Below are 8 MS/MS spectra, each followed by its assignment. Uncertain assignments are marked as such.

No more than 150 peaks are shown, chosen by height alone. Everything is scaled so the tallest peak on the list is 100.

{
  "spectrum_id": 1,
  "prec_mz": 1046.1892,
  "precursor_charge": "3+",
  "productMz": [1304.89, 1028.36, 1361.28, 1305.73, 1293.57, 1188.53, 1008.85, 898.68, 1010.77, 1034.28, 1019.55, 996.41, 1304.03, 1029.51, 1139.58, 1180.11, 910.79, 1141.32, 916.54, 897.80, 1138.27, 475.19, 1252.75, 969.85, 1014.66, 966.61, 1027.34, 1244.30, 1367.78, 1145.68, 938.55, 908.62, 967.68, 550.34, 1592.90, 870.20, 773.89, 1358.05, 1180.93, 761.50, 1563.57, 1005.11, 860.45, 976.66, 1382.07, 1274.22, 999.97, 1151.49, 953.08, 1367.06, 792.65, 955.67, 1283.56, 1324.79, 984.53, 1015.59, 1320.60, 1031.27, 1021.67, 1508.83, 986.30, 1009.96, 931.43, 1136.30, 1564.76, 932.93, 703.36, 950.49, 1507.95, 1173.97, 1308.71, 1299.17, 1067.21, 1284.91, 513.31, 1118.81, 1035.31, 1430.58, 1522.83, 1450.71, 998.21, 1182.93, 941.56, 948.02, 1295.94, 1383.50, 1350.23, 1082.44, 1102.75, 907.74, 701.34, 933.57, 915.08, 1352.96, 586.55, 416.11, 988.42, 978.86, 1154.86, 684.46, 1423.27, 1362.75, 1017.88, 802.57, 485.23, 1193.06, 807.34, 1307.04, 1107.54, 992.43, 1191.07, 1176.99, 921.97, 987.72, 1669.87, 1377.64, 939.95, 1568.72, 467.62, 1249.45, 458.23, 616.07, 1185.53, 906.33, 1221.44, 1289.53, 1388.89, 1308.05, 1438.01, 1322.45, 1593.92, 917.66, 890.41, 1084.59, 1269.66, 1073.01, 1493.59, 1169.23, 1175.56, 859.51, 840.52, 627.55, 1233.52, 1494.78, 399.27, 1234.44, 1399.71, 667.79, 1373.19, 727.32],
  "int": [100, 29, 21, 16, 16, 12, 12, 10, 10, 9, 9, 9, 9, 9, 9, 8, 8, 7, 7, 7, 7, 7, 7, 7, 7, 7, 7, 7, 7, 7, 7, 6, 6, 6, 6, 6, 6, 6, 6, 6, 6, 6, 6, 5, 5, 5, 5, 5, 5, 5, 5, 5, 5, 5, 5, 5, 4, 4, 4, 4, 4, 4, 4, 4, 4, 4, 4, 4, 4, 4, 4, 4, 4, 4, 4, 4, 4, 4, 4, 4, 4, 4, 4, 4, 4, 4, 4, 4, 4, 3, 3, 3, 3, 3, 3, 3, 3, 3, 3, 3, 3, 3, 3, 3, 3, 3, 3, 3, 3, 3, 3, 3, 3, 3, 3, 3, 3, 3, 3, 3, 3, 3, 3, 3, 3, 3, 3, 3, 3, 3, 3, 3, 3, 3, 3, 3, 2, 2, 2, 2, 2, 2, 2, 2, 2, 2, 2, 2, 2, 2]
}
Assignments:
475.19  y4
860.45  y8
916.54  b9
917.66  b9 13C
1028.36  b10-NH3
1029.51  b10-NH3 13C
1188.53  y22^2+ or b22^2+
Putative peptide: M[+15.9949]INSGLQGVEFWAINTDAQALVQSAATQR picked at isotope +1
Reliability: uncertain
Other candidates: n/a
Observed mass: 3135.546 Da (M+1 peak)

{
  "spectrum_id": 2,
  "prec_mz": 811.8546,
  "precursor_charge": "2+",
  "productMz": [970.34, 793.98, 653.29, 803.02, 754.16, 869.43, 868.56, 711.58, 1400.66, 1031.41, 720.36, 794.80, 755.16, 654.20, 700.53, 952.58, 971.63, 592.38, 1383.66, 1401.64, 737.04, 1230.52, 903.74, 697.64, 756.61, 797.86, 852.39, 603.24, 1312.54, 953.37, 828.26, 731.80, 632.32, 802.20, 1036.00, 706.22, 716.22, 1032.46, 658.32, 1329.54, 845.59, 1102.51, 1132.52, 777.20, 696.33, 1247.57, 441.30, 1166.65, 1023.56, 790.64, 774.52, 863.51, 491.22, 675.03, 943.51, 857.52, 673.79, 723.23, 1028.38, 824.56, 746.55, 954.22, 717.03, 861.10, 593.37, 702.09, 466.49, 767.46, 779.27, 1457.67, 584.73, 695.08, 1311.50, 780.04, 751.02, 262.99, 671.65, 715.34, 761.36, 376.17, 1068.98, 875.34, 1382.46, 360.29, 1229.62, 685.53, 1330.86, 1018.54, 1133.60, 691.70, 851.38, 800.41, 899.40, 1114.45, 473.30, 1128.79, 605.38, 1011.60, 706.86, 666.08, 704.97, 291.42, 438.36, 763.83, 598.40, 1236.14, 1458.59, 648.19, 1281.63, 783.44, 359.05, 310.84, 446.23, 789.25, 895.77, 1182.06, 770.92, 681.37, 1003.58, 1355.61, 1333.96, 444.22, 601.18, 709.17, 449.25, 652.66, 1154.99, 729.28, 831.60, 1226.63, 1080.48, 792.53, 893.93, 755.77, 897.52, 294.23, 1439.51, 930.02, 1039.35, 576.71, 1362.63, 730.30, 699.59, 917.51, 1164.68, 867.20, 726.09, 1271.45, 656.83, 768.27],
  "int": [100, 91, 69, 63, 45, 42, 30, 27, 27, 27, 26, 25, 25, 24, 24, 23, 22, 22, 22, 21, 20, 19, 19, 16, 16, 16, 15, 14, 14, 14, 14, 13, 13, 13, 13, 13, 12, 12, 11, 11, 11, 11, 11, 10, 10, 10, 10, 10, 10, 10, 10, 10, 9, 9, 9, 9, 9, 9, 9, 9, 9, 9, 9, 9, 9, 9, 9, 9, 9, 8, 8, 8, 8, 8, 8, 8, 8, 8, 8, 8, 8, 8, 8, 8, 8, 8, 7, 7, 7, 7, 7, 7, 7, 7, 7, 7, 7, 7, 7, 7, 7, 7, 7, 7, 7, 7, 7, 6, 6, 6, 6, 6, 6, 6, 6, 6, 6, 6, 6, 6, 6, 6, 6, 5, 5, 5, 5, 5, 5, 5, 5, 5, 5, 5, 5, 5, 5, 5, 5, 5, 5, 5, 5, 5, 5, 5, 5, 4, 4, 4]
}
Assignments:
262.99  b2
294.23  y3
376.17  b3
441.30  y4
473.30  b4-H2O
491.22  b4
592.38  b5
593.37  b5 13C
653.29  y6
654.20  y6 13C
754.16  y7
803.02  precursor-H2O^2+
852.39  b7-NH3
868.56  y8
869.43  b7
970.34  b8
1031.41  y9
1032.46  y9 13C
1114.45  y10-H2O
1132.52  y10
1133.60  y10 13C
1230.52  y11-NH3
1247.57  y11
1311.50  b11-H2O
1312.54  b11-NH3
1329.54  b11
1383.66  b12-NH3
1400.66  b12
1401.64  b12 13C
1457.67  b13
1458.59  b13 13C
Putative peptide: DFLDTYNTPDFAGF
Reliability: secure
Other candidates: n/a
Modifications: none; Calculated mass: 1621.6937 Da; Bond coverage: 11 of 13; Taxon: Ceratopteris richardii; Observed mass: 1621.695 Da; Specificity: one end was not made by the enzyme

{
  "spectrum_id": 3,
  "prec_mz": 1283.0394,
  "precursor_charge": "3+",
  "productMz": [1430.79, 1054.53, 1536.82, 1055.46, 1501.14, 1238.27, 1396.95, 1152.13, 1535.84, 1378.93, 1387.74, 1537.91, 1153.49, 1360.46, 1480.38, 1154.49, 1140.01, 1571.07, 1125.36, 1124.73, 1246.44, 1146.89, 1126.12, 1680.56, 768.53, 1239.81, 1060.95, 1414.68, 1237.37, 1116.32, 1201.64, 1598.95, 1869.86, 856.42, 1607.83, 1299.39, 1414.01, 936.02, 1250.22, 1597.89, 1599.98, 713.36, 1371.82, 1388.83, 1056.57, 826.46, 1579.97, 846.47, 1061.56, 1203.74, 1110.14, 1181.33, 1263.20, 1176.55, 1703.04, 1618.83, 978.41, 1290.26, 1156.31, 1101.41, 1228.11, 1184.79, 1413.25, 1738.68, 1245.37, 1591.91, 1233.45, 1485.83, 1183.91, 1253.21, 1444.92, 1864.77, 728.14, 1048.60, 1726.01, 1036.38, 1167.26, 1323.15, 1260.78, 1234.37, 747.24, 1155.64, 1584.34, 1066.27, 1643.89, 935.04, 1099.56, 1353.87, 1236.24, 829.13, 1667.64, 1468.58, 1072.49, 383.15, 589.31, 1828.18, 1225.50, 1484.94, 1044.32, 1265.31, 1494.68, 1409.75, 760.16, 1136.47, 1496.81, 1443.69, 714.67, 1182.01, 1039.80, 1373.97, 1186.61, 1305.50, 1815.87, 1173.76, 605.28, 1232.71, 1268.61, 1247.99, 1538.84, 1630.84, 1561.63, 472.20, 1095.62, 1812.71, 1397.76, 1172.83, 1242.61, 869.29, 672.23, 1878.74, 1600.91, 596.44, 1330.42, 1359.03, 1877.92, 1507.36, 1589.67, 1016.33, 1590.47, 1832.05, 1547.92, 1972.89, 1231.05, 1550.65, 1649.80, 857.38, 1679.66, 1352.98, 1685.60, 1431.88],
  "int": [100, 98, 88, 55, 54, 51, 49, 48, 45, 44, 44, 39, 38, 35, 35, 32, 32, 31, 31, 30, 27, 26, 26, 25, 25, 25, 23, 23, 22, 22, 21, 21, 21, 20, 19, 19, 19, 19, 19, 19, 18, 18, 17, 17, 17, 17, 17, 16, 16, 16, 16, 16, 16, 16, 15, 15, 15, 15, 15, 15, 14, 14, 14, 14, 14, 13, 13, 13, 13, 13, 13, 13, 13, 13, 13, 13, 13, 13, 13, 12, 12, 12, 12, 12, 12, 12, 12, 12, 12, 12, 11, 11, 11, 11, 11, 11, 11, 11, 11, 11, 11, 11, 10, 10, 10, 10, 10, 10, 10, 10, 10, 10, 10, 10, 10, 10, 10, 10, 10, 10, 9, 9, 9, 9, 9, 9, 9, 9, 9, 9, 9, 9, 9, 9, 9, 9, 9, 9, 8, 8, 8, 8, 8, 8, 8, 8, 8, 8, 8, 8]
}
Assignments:
672.23  y6
747.24  b6
846.47  b7
856.42  y8
857.38  y8 13C
1054.53  y10
1055.46  y10 13C
1060.95  y20^2+
1072.49  b9
1099.56  b19^2+
1125.36  y21^2+
1153.49  y11
1154.49  y11 13C
1156.31  b20^2+
1201.64  b10
1233.45  b22^2+
1238.27  y23^2+
1268.61  y12
1323.15  y25^2+
1371.82  b12
1378.93  y26-H2O^2+
1387.74  y26^2+
1396.95  b25^2+
1484.94  b13
1501.14  y28^2+
1535.84  y15
1550.65  y29^2+
1597.89  b14
1630.84  y16-H2O
1726.01  b15
Putative peptide: LLNEYNVILEGILLKPN[+0.9840]M[+15.9949]ILPGLDVPTPSPEEVAK picked at isotope +1
Reliability: probable
Other candidates: n/a
Modifications: deamidation on N17 and oxidation on M18; Calculated mass: 3845.0788 Da; Bond coverage: 16 of 34; Taxon: Ceratopteris richardii; Observed mass: 3846.096 Da (M+1 peak)

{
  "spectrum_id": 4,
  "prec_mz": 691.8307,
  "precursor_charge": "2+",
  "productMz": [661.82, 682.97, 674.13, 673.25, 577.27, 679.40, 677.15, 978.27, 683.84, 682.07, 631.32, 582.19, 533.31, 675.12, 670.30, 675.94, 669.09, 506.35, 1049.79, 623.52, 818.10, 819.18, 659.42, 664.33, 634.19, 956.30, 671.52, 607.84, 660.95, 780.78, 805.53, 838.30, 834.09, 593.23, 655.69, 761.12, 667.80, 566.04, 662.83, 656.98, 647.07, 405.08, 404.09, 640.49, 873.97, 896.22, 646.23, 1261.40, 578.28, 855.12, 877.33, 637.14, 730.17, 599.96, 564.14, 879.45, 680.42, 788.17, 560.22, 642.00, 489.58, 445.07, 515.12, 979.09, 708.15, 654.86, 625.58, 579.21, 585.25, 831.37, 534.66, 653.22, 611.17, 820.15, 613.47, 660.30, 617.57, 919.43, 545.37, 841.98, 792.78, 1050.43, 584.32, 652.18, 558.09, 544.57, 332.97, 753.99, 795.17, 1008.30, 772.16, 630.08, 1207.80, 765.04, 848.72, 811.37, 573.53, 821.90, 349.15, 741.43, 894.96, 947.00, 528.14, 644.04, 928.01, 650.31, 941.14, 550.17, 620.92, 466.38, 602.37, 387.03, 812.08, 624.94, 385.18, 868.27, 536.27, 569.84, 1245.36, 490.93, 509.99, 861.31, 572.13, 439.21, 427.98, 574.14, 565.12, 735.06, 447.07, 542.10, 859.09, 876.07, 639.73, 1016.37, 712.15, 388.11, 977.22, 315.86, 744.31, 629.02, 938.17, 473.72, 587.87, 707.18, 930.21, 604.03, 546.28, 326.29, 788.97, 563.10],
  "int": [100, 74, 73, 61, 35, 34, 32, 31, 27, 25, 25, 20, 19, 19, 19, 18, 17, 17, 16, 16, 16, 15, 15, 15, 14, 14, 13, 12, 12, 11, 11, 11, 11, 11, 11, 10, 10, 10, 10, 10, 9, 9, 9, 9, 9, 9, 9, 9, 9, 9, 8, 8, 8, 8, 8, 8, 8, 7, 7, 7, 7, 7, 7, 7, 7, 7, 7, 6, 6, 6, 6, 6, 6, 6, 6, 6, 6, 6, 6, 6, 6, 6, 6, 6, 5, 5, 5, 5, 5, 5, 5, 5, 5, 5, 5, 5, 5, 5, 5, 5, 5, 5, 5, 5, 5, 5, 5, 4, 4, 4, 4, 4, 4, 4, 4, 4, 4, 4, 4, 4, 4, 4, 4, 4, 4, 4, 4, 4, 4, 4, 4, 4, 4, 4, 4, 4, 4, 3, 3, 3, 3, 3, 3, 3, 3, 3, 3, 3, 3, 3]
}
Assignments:
404.09  b4
405.08  y3
506.35  y4
536.27  a5
564.14  b5
565.12  b5 13C
577.27  y5
578.28  y5 13C
674.13  b7-H2O
675.12  b7-H2O 13C
805.53  b8
978.27  y9
979.09  y9 13C
Putative peptide: FANAC[+57.0215]GAIATTER picked at isotope +1
Reliability: secure
Other candidates: n/a
Modifications: carbamidomethylation on C5; Calculated mass: 1380.6456 Da; Bond coverage: 5 of 12; Taxon: Ceratopteris richardii; Observed mass: 1381.647 Da (M+1 peak)

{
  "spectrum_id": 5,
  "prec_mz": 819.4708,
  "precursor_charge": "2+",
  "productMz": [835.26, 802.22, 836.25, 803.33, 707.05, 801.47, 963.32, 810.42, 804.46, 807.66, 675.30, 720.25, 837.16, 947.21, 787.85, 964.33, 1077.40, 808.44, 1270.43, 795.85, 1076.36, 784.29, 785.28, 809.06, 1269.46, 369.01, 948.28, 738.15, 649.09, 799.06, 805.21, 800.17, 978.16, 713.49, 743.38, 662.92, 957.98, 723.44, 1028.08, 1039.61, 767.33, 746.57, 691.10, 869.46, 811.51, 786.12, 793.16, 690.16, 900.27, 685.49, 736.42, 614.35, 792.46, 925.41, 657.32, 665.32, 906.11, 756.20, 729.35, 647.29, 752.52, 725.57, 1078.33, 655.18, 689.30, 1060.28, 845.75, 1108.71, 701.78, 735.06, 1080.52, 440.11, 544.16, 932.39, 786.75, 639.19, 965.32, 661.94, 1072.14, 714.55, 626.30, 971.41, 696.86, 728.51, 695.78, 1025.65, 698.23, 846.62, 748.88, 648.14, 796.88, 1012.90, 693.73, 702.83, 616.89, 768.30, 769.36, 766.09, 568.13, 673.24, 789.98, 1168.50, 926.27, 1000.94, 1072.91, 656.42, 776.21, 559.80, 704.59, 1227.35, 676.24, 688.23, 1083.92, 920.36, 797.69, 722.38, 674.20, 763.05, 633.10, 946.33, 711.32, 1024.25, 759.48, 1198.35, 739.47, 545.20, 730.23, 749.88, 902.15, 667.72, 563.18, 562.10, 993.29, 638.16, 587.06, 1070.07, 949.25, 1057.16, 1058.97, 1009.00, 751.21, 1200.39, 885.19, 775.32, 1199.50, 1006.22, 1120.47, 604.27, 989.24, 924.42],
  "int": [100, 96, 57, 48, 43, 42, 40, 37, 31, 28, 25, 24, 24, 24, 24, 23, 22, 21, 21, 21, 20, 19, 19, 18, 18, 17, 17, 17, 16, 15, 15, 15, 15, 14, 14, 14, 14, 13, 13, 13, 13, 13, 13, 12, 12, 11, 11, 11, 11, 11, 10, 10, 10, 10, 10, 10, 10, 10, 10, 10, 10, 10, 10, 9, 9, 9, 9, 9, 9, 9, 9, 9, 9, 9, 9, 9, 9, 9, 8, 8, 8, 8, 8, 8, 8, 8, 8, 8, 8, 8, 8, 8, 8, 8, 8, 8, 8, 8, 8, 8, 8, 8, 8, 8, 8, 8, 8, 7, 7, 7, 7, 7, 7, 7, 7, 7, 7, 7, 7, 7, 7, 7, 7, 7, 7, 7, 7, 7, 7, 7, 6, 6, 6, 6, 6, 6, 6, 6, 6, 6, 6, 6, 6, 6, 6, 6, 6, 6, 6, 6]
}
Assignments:
369.01  y3
440.11  y4
544.16  b5-H2O
562.10  b5
568.13  y5
647.29  a6
657.32  b6-H2O
675.30  b6
676.24  b6 13C
738.15  y7
810.42  precursor-H2O^2+
835.26  y8
836.25  y8 13C
900.27  b8
946.33  y9-NH3
963.32  y9
964.33  y9 13C
1076.36  y10
1198.35  b11
1199.50  b11 13C
1269.46  b12
Putative peptide: FLSTLLQPGLQAPPR
Reliability: secure
Other candidates: n/a
Modifications: none; Calculated mass: 1636.9301 Da; Bond coverage: 7 of 14; Taxon: Ceratopteris richardii; Observed mass: 1636.927 Da; Specificity: one end was not made by the enzyme

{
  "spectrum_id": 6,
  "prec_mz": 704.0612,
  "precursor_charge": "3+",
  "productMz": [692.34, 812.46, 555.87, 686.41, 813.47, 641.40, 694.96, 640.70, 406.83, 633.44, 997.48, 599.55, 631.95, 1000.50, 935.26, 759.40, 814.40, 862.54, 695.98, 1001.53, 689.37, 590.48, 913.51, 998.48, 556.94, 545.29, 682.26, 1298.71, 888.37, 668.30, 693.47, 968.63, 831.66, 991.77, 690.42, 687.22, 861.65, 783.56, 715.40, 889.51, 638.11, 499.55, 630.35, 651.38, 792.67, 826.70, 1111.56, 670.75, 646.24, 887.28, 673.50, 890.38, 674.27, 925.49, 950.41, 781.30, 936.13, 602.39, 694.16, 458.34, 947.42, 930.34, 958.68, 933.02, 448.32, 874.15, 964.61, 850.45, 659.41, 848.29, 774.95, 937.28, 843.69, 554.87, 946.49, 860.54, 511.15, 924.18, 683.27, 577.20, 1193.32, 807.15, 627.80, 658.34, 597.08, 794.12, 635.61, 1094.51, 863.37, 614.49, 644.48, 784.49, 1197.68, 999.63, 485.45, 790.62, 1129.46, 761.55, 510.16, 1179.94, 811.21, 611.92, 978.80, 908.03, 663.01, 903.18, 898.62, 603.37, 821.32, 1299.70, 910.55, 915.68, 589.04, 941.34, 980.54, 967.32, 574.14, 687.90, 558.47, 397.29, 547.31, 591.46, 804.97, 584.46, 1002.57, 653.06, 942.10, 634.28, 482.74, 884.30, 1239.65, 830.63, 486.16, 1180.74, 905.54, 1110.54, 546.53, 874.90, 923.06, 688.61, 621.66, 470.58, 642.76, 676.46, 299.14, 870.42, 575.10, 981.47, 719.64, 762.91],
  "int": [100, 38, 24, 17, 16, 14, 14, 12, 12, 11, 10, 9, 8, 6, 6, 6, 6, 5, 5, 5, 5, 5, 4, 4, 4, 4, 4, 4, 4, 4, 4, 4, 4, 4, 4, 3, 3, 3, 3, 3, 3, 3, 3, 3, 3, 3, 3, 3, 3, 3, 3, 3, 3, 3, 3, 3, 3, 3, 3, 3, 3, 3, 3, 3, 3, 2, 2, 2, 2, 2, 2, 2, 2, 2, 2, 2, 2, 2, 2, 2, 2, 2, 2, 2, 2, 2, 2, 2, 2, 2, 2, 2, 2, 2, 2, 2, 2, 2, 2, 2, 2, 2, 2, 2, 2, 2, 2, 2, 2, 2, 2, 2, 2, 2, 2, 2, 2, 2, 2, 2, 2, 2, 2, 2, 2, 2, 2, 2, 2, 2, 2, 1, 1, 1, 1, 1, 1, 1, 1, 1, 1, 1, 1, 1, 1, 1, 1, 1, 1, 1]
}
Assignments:
406.83  y8^2+
458.34  y4
545.29  y5
555.87  b10^2+
599.55  b11^2+
633.44  y13-H2O^2+
640.70  b12-H2O^2+
715.40  y7
812.46  y8
813.47  y8 13C
913.51  y9
997.48  b9
998.48  b9 13C
1000.50  y10
1001.53  y10 13C
1298.71  b12
1299.70  b12 13C
Putative peptide: QVWIGQN[+0.9840]GLLSTPAVSAVIR
Reliability: probable
Other candidates: Q[+0.9840]VWIGQNGLLSTPAVSAVIR [outside chance]
Modifications: deamidation on N7; Calculated mass: 2109.1582 Da; Bond coverage: 7 of 19; Taxon: Ceratopteris richardii; Observed mass: 2109.162 Da

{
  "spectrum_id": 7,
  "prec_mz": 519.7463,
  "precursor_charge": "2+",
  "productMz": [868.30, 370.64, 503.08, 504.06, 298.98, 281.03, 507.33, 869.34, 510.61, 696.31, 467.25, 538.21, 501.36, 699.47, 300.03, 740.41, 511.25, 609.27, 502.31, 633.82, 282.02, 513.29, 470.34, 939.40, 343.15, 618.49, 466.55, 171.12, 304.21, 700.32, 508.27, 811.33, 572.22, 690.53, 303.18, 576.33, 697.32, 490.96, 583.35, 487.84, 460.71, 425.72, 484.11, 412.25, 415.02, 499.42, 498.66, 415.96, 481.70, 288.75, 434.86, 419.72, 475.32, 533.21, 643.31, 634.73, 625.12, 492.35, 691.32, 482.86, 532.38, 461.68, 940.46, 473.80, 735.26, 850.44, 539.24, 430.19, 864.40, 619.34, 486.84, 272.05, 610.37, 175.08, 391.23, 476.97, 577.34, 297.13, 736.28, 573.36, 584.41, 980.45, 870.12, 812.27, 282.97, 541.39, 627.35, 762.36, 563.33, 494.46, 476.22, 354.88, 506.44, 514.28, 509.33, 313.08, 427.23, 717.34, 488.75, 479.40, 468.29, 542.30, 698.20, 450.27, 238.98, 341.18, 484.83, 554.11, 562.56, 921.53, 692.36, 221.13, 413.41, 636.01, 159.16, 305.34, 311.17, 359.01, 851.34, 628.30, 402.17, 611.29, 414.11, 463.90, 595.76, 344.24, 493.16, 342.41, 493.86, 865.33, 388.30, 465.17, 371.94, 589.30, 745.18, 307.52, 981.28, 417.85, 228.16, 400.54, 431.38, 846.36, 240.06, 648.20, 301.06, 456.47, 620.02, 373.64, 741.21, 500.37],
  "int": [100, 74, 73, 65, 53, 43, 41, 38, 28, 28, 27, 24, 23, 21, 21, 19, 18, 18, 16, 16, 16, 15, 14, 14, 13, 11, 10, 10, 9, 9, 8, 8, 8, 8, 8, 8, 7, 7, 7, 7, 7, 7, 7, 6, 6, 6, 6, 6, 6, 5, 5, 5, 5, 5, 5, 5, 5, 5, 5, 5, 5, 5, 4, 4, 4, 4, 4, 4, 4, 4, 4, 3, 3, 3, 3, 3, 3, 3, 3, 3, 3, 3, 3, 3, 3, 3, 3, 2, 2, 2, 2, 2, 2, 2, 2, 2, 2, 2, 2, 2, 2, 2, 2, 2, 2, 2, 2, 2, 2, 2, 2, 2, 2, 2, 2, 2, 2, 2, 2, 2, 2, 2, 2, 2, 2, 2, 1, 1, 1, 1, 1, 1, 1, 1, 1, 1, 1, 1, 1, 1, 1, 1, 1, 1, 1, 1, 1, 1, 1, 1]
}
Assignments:
171.12  b2
175.08  y1
304.21  y2
343.15  b4
412.25  b5-H2O
413.41  b5-H2O 13C
430.19  b5
431.38  b5 13C
467.25  y3
468.29  y3 13C
470.34  y9^2+
501.36  b6
510.61  precursor-H2O^2+
538.21  y4
539.24  y4 13C
572.22  b7
573.36  b7 13C
609.27  y5
610.37  y5 13C
696.31  y6
697.32  y6 13C
717.34  b8-H2O
735.26  b8
811.33  y7
812.27  y7 13C
850.44  y8-H2O
864.40  b9
865.33  b9 13C
868.30  y8
869.34  y8 13C
939.40  y9
940.46  y9 13C
Putative peptide: VAGDSAAYER
Reliability: secure
Other candidates: n/a
Modifications: none; Calculated mass: 1037.4778 Da; Bond coverage: 9 of 9; Taxon: Ceratopteris richardii; Observed mass: 1037.478 Da; Specificity: one end was not made by the enzyme

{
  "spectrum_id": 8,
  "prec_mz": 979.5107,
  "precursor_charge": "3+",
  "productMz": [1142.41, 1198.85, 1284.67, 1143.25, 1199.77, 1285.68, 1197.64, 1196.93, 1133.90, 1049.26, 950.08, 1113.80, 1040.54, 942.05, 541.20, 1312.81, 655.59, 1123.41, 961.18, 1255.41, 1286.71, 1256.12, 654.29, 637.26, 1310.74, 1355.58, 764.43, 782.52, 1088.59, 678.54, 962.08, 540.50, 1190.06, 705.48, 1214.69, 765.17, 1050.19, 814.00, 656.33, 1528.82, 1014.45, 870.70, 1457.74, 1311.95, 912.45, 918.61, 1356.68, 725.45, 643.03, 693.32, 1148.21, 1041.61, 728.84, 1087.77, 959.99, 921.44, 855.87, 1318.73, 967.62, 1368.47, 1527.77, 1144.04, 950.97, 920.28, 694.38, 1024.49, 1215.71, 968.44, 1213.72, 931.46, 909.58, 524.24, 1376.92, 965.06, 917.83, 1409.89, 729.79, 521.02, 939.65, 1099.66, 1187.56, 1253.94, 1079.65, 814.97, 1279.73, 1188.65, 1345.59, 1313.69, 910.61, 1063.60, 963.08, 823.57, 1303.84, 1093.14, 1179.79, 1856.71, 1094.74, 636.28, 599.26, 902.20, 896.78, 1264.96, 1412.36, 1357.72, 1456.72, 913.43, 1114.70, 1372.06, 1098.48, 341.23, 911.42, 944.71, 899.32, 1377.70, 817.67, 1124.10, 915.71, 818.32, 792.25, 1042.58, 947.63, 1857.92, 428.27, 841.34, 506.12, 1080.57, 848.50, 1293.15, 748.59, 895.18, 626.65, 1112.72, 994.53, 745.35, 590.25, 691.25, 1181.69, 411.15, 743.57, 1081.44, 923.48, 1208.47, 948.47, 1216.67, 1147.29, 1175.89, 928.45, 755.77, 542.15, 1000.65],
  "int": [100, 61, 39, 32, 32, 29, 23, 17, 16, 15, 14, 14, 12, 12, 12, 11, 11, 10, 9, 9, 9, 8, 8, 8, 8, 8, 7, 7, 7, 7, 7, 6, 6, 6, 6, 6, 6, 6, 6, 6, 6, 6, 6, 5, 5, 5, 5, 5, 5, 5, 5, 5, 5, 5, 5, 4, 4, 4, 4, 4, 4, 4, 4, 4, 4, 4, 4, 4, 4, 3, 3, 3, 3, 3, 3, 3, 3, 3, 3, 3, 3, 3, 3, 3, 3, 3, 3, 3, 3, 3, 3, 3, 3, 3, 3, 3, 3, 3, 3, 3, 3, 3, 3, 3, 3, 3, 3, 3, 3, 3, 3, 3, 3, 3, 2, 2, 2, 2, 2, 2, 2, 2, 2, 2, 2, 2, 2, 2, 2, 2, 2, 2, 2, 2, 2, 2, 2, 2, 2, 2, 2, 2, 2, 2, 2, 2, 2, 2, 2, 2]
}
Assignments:
411.15  b4-NH3
524.24  b5-NH3
541.20  b5
542.15  b5 13C
636.28  b6-H2O
637.26  b6-NH3
654.29  b6
728.84  y13^2+
764.43  y14^2+
1040.54  y9
1041.61  y9 13C
1049.26  y19^2+
1098.48  b10
1113.80  y20^2+ or b21-H2O^2+
1142.41  y21^2+
1187.56  y10
1188.65  y10 13C
1197.64  b11
1198.85  y22^2+
1255.41  y23^2+
1284.67  y11
1285.68  y11 13C
1456.72  y13
1527.77  y14
Putative peptide: SPENLIGEEEVLVATAPFPHLSNLGFR
Reliability: secure
Other candidates: n/a
Modifications: none; Calculated mass: 2935.5080 Da; Bond coverage: 11 of 26; Taxon: Ceratopteris richardii; Observed mass: 2935.510 Da; Specificity: one end was not made by the enzyme

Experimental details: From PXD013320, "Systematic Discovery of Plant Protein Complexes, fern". Taxon: Ceratopteris richardii. Protease for the digest: trypsin. Recorded on Orbitrap Fusion. Fragments were measured at unit resolution, so match them within 0.5 m/z.